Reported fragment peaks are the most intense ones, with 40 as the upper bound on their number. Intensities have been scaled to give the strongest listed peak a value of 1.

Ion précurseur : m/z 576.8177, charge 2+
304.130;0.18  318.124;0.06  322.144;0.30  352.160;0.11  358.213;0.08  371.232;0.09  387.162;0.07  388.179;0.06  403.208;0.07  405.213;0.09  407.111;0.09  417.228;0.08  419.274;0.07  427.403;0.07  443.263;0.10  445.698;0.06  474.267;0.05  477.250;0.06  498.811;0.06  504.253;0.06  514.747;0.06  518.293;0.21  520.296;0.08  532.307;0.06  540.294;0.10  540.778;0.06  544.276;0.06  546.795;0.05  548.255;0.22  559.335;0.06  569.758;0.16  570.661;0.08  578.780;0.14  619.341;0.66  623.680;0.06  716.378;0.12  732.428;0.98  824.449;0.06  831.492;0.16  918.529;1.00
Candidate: AYSVLTITER (confident, 99%)
Mods: none
Molecular formula: C51H85N13O17
Precursor mass error: +1.9 ppm
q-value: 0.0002
Protein: Ig mu chain C region (JEQ12_008126, A0A835ZX73)
Observed mass: 1151.621 Da
Order not fixed by the main ion series: A1-Y2, T8-R10
Identified fragments:
304.130	b3-H2O
322.144	b3
388.179	y3-NH3
405.213	y3
518.293	y4
619.341	y5
732.428	y6
831.492	y7
918.529	y8

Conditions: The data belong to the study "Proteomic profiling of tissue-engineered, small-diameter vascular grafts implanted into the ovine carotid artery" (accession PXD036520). Taxonomy: Ovis aries. The enzyme used for digestion was trypsin. The measurements were made on timsTOF Pro.